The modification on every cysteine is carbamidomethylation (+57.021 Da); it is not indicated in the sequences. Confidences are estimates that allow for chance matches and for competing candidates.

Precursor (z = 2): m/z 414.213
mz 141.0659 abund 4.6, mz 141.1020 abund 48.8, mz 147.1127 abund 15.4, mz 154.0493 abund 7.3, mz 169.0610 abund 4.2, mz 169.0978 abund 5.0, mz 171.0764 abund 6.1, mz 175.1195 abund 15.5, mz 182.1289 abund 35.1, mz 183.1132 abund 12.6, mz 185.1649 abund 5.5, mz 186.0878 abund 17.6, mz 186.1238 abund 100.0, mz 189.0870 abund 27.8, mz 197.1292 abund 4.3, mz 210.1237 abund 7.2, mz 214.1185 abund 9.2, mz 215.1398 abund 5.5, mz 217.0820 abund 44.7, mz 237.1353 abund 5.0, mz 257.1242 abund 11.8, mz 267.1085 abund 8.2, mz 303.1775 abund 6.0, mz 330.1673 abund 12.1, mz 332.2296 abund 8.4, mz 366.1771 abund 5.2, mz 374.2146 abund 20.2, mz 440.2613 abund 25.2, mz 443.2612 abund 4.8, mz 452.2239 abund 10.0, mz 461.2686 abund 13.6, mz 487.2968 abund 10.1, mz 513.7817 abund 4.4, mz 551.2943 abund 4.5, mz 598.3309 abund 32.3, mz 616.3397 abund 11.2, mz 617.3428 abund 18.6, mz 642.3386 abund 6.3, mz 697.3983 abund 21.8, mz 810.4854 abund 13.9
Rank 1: ANAMPAPR 90%
Molecular formula: C34H58N12O10S
Theoretical neutral mass: 826.4120 Da
Bonds covered: 4 of 7
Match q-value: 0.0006
Neutral mass: 826.411 Da
Order not shown by the fragments: A1-N2, P5-P7
Fragment matches: 169.0610: b_2-NH3 | 175.1195: y_1 | 186.0878: b_2 | 257.1242: b_3 | 440.2613: y_4 | 642.3386: y_6

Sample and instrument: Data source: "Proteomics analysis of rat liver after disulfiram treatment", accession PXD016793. Species of origin: Rattus norvegicus. Experimental condition: strain: Sprague-Dawley; material: liver; treatment: none (standard diet alone); dose: 0 mg/kg body weight; medium: standard diet; time: 12 weeks. enzyme=trypsin. How were the spectra acquired? On Q Exactive, using HCD.